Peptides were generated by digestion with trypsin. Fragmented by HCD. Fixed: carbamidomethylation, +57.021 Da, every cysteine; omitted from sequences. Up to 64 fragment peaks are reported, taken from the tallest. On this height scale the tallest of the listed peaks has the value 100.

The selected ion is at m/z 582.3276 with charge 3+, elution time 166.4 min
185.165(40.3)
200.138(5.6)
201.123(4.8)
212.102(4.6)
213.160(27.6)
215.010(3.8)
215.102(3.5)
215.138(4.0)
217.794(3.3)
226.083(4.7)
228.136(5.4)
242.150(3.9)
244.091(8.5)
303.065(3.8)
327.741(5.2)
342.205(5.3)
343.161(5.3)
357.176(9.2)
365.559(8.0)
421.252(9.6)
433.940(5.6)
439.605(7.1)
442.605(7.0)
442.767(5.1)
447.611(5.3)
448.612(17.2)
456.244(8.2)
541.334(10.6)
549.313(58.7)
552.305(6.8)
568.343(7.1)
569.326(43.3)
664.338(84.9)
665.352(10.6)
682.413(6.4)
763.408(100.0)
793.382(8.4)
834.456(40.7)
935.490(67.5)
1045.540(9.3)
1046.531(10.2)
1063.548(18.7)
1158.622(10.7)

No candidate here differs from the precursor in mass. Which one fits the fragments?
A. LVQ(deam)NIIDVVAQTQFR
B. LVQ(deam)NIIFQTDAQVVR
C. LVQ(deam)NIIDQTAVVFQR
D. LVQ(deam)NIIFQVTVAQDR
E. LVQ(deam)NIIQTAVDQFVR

Option: E; peptide: LVQ(deam)NIIQTAVDQFVR. Match counts for b and y ions: 6 for A, 6 for B, 7 for C, 6 for D and 12 for E.

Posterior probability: 90%
Also possible: LVQN(deam)IIQTAVDQFVR [5%]
Annotated peaks (first sequence): 185.165 is a2, 200.138 is internal NI-CO, 213.160 is b2, 215.102 is internal VD, 228.136 is internal NI, 242.150 is internal IQ, 244.091 is internal Q(deam)N, 342.205 is b3, 343.161 is internal VQ(deam)N, 357.176 is internal Q(deam)NI, 421.252 is y3, 456.244 is b4, 541.334 is a5, 549.313 is y4, 552.305 is b5-NH3, 569.326 is b5, 664.338 is y5, 682.413 is b6, 763.408 is y6, 834.456 is y7, 935.490 is y8, 1045.540 is y9-H2O, 1046.531 is y9-NH3, 1063.548 is y9, 1158.622 is y10-H2O